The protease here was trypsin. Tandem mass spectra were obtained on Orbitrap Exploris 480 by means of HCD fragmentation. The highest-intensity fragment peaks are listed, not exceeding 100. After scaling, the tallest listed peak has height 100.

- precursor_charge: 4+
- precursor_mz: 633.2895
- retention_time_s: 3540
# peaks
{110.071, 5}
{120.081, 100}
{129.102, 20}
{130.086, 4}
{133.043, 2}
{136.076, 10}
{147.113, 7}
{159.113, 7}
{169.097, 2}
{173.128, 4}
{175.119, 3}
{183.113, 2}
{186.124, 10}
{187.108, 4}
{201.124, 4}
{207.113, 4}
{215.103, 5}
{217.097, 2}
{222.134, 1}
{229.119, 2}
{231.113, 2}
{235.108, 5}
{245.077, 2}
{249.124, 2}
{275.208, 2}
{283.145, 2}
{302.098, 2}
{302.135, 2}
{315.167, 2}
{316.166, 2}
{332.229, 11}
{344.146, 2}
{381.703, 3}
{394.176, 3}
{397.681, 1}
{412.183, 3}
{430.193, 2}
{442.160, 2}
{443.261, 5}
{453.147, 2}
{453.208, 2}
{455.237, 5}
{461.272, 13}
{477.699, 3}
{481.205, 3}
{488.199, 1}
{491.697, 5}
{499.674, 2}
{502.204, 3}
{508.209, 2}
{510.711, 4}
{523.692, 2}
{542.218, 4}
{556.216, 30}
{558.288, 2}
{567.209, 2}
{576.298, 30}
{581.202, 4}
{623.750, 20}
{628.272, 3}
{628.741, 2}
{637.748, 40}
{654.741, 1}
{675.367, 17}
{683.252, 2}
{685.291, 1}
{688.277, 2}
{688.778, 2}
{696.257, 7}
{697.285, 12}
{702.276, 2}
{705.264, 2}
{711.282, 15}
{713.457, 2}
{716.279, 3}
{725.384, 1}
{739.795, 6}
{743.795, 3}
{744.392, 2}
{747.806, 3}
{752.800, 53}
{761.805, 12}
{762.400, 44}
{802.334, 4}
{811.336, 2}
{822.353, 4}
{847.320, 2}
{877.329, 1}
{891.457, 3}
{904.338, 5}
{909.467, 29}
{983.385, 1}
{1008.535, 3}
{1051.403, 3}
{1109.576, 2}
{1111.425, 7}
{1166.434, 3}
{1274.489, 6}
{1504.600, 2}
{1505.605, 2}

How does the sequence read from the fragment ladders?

The precursor, m/z 633.2895 with charge state 4+, has neutral mass 2529.129 Da.

Reading from the C-terminal end, the y series starts at water plus a proton (19.018):
y1 147.113: +128.095 = K
y2 275.208: +128.095 = K
y3 332.229: +57.021 = G
y4 461.272: +129.043 = E
y5 576.298: +115.026 = D
y6 675.367: +99.069 = V
y7 762.400: +87.033 = S
y8 909.467: +147.067 = F
y9 1008.535: +99.068 = V
y10 1109.576: +101.041 = T
Remainder from the last y ion to MH+: 1420.56 = a gap that this step does not resolve

The b series is read from the N-terminus and starts from a proton (1.007):
b2 229.119: +228.112 = possibly D + L/I, or E + V, or M + P
b3 344.146: +115.027 = D
b4 481.205: +137.059 = H
b5 628.272: +147.067 = F
b6 685.291: +57.019 = G
b7 822.353: +137.062 = H
b9 1111.425: +289.072 = possibly C(+57.02) + E
b10 1274.489: +163.064 = Y

Across the two ladders, b 1274.489 to the complement of y 1109.576: 147.08 = F

From these steps alone: [228.112 Da]DHFGH[289.072 Da]YFTVFSVDEGKK.

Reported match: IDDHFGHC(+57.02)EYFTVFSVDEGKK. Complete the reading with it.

The gap of 228.112 is ID, calculated 228.111.
The gap of 289.072 is C(+57.02)E, calculated 289.073.
Its calculated mass is 2529.127 Da, and the precursor gives 2529.129.

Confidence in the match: 99%
Annotated peaks: imm F 120.081, b12-H2O++ 752.800, y7 762.400, b10++ 637.748, b9++ 556.216, y5 576.298, y8 909.467, y1-H2O 129.102, y6 675.367, b11++ 711.282, y4 461.272, b12++ 761.805, y3 332.229, int GK 186.124, imm Y 136.076, y1 147.113, b9 1111.425, int SV-CO 159.113, b10 1274.489, y8++ 455.237, int FS 235.108, int VD 215.103, imm H 110.071, y4-H2O 443.261, b8++ 491.697, b7 822.353, int FS-CO 207.113, a2 201.124, b13-H2O++ 802.334, int SV 187.108, y1-NH3 130.086, y9 1008.535, y8-H2O 891.457, int YFT-H2O 394.176, y7++ 381.703, b5 628.272, b4 481.205, int YFT 412.183, int DE 245.077, b13++ 811.336, y2 275.208, a4 453.208, y10 1109.576, int FT-H2O 231.113, int EGK 315.167, int SV-H2O 169.097, b10-H2O++ 628.741, y7-H2O 744.392, b3 344.146, b11-H2O++ 702.276, int DEGK 430.193, b12-H2O 13C 1505.605, int SVD 302.135, int FT 249.124, y5-H2O 558.288, b12-H2O 1504.600, int DEG 302.098, imm C(cam) 133.043, b2 229.119, b12+++ 508.209, int FS-H2O 217.097, b6 685.291, y4-H2O++ 222.134